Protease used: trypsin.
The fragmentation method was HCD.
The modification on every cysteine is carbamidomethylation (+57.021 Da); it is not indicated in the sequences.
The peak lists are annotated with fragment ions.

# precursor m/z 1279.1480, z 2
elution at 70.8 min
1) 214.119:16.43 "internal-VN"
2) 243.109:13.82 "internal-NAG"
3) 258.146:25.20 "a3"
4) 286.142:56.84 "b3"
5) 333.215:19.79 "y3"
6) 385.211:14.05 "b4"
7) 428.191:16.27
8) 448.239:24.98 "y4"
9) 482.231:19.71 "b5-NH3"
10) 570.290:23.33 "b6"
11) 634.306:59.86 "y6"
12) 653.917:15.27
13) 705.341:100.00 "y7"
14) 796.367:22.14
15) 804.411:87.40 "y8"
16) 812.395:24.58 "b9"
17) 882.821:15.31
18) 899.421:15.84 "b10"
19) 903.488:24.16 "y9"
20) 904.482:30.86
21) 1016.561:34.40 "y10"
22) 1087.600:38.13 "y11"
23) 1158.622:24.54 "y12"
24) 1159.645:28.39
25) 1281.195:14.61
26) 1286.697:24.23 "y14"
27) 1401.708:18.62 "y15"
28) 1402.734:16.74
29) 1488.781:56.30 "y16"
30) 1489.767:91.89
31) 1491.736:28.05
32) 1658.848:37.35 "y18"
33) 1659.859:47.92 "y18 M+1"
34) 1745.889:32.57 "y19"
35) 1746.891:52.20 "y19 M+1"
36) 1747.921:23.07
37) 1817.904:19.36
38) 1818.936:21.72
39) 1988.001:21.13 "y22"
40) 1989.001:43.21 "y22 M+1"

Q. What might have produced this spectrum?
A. DGLVNAGNASGISDGAAALVVAGEDSVK
ID confidence: confident

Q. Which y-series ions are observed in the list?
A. y3, y4, y6, y7, y8, y9, y10, y11, y12, y14, y15, y16, y18, y19 and y22.

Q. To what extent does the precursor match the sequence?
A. Calculation gives m/z 1279.1406, hence an error of +5.7 ppm.

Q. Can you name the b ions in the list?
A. b3, b4, b6, b9 and b10.

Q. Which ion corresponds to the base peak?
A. The ion y7 gives the peak at m/z 705.341; it corresponds to the last 7 residues (AGEDSVK), charge 1+.